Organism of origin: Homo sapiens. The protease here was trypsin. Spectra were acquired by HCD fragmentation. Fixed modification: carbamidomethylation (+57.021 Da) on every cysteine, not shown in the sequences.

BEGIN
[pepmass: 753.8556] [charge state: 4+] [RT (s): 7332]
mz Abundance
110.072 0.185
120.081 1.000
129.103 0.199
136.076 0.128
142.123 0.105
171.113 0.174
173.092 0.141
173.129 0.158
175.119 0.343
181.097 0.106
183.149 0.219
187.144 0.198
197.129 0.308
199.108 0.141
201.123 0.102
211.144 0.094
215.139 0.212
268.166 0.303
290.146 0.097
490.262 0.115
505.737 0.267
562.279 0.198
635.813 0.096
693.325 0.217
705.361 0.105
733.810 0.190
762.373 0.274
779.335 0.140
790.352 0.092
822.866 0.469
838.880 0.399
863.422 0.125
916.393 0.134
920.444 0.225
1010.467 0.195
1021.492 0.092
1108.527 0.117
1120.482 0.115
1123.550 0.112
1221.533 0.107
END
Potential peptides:
  SLGHSRGEADLFDSGDIFSTGTGSQSVER: very strong, 99%
PTMs: none
Chemical formula: C125H194N38O49
Calculated monoisotopic mass: 3011.3857 Da
Error: +2.5 ppm
Matched intensity: 56%
Order taken from the database: S1-L2, G3-D10, S14-D16, I17-F18, G23-Q25, S26-E28
Interpreted peaks: {"110.072": "imm H", "120.081": "imm F", "171.113": "internal LG", "173.129": "a2+", "175.119": "y1+", "201.123": "b2+", "490.262": "y4+", "505.737": "b10++", "562.279": "b11++", "635.813": "b12++", "693.325": "b13++", "762.373": "y7+", "822.866": "b16++", "863.422": "y8+", "920.444": "y9+", "1010.467": "b10+", "1021.492": "y10+", "1108.527": "y11+", "1123.550": "b11+"}